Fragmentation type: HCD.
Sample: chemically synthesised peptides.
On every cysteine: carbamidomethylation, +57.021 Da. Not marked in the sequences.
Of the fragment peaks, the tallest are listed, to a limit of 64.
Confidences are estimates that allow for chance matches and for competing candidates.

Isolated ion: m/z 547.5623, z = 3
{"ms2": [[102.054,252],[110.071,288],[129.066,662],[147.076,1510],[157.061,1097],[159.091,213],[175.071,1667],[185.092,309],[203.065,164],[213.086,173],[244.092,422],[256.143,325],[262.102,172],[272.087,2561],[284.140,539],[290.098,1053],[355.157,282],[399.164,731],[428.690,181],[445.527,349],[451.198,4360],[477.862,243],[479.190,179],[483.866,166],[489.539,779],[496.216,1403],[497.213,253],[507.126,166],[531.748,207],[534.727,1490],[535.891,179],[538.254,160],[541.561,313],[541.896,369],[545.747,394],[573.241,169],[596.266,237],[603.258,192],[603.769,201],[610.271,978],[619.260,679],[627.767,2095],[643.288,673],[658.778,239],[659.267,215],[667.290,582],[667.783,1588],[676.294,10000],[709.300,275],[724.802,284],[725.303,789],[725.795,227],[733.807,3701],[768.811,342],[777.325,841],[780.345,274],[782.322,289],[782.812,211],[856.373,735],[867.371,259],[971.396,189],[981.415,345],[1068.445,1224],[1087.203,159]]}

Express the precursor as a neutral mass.
In daltons, 1639.665, from (m/z − 1.00728) × 3.

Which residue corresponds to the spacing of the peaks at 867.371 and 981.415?
Observed difference: 114.044. Matching residue: asparagine (N). Residue mass: 114.043.

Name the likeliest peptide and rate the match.
SSDPWSNSHFPHEN 99%

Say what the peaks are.
| m/z | ion |
|---|---|
| 676.294 | y11++ |
| 451.198 | y11+++ |
| 733.807 | y12++ |
| 272.087 | b3-H2O |
| 627.767 | y10++ |
| 175.071 | b2 |
| 667.783 | y11-NH3++ |
| 147.076 | a2 |
| 534.727 | y9++ |
| 496.216 | y4 |
| 1068.445 | y9 |
| 157.061 | b2-H2O |
| 290.098 | b3 |
| 777.325 | y13++ |
| 725.303 | y12-NH3++ |
| 489.539 | y12+++ |
| 399.164 | y3 |
| 619.260 | y10-NH3++ |
| 643.288 | y5 |
| 667.290 | y11-H2O++ |
| 284.140 | PW internal |
| 244.092 | y2-H2O |
| 541.896 | precursor-NH3+++ |
| 981.415 | y8 |
| 768.811 | y13-NH3++ |
| 256.143 | PW-CO internal |
| 541.561 | precursor-H2O+++ |
| 185.092 | DP-CO internal |
| 110.071 | imm H |
| 724.802 | y12-H2O++ |
| 780.345 | y6 |
| 867.371 | y7 |
| 102.054 | imm E |
| 159.091 | imm W |
| 479.190 | y4-NH3 |
| 213.086 | DP internal |
| 262.102 | y2 |
| 203.065 | SD internal |